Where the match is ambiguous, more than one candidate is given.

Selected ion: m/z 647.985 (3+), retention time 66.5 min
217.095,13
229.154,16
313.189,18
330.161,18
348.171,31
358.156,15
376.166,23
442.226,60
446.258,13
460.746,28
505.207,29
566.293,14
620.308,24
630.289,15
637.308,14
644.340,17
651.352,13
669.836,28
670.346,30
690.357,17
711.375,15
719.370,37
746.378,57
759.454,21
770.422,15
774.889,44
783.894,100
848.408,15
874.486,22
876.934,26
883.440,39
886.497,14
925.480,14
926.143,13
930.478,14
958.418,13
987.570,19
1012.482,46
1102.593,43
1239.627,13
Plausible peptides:
  (+42.01)-FWEVVNLEHGIDQTGR, 80%
Measured neutral mass: 1940.933 Da
Ions assigned: 313.189 internal-VVN, 348.171 a2, 358.156 b2-H2O, 376.166 b2, 442.226 y8++, 505.207 b3, 620.308 y11++, 669.836 y12++, 719.370 y13++, 746.378 y7, 774.889 y14-H2O++, 783.894 y14++, 876.934 y15++, 883.440 y8, 930.478 b7, 1012.482 y9, 1239.627 y11

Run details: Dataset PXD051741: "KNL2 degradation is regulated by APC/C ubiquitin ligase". Source organism: Arabidopsis thaliana. Sample details: extract: IgG bead affinity purification, in-gel tryptic digest. The sample was digested using trypsin. The peptides were measured on maXis.